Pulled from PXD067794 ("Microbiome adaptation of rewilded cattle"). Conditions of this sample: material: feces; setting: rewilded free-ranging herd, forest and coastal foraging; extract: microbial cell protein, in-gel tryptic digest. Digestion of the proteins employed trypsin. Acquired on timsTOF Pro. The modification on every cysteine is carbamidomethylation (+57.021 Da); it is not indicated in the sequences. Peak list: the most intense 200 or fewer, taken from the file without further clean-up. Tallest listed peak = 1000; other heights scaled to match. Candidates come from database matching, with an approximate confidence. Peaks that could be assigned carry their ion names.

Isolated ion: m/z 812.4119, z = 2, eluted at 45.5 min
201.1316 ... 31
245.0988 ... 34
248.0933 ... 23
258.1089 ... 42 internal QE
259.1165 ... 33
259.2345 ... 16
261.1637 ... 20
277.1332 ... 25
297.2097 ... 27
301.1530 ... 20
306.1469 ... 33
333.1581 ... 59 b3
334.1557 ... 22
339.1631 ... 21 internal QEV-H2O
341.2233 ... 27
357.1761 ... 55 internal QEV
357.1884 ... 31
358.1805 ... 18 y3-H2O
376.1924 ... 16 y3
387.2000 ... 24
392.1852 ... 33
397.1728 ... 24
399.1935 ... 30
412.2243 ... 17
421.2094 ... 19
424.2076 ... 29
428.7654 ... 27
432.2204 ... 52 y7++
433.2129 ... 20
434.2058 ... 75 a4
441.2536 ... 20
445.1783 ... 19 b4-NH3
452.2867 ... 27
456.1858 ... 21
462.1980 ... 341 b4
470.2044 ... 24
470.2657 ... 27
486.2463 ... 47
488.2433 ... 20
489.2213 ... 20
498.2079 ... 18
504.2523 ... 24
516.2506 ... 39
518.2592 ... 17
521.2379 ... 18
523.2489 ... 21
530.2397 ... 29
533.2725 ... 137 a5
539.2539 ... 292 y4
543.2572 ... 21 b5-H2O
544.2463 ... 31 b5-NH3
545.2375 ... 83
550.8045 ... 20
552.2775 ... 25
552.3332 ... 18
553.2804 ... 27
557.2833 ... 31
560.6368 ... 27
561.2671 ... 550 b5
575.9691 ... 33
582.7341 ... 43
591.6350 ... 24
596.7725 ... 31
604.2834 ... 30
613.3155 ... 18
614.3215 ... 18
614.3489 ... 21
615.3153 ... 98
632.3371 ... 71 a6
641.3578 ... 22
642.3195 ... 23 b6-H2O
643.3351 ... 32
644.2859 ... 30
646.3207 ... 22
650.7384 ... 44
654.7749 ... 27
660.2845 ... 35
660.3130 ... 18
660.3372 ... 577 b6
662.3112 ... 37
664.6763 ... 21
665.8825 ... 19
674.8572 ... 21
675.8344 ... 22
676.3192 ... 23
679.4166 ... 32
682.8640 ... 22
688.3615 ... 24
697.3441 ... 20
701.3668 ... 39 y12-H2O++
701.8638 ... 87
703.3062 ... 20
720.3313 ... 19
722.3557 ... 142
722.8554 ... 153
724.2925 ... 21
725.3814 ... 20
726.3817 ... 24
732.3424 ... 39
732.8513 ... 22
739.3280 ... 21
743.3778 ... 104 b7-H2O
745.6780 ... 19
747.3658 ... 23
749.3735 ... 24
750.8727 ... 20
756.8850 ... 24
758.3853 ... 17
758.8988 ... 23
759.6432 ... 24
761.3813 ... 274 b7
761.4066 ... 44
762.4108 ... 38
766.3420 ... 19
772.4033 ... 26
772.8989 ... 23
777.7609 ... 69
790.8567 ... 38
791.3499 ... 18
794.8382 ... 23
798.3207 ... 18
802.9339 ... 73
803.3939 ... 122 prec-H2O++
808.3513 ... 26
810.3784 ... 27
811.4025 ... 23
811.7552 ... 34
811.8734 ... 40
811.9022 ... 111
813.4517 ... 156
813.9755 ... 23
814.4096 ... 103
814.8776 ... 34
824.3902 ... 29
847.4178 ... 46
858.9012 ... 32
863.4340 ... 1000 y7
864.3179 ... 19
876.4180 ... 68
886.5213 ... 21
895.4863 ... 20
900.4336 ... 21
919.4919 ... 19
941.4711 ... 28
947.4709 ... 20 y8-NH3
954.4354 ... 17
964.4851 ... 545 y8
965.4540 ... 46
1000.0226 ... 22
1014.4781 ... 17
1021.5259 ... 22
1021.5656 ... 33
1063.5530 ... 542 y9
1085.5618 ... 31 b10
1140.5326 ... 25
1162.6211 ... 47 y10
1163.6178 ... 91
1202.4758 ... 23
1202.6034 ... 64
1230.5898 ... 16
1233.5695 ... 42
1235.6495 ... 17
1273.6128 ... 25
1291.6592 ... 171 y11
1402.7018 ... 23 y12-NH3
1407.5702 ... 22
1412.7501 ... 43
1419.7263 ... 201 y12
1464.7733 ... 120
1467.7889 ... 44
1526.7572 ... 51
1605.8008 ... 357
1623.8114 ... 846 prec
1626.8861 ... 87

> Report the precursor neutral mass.
A neutral mass of 1622.809 Da follows from (m/z − 1.00728) × 2.

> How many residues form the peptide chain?
It has 14 residues.

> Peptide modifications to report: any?
None to report.

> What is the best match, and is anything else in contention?
- GFQEVVTPNIYNSR, very strong

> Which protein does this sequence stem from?
Threonine--tRNA ligase 1, cytoplasmic (TARS1, Q3ZBV8), residues 368 to 381.

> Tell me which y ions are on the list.
y3, y4, y7, y8, y9, y10, y11 and y12.

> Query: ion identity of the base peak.
The peak at m/z 863.4340 is assigned to y7, which represents the last 7 residues (PNIYNSR), charge 1+.